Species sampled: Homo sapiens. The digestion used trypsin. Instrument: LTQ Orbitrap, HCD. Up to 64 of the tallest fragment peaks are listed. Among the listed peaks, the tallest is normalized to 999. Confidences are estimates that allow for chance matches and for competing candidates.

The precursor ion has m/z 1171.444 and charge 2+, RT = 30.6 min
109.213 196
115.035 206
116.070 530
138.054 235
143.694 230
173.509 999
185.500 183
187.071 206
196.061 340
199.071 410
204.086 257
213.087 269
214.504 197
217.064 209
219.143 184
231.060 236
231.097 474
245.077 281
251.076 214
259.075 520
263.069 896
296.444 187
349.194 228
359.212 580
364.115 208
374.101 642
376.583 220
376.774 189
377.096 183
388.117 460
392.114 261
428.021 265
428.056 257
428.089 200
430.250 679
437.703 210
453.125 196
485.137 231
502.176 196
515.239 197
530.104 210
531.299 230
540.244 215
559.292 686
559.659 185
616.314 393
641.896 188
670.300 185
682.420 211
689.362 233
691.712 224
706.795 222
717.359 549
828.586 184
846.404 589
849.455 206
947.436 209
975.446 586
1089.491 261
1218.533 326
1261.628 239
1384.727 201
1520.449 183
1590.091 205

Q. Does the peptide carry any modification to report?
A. Yes. Modification entry: a TMT 6/10/11-plex tag on the N-terminus and oxidation on M17.

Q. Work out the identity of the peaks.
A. 116.070 = y1 +P, 231.097 = y2 +D, 359.212 = b1 +[TMT6plex]-E, 430.250 = b2 +A, 559.292 = b3 +E, 616.314 = b4 +G, 717.359 = b5 +T, 846.404 = b6 +E, 975.446 = b7 +E, 1089.491 = b9 +GG, 1218.533 = b10 +E, 213.087 = y2-H2O, 531.299 = a3, 689.362 = a5, 374.101 = internal EM[Oxidation]D-H2O, 392.114 = internal EM[Oxidation]D

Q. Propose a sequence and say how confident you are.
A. [TMT6plex]-EAEGTEEGGEEEDDEEM[Oxidation]DP
Certainty: 99%

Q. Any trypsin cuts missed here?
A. Missed sites: 0.

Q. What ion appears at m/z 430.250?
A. The signal at m/z 430.250 corresponds to b2, namely the first 2 residues (EA), charge 1+.

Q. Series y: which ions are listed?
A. y1 and y2.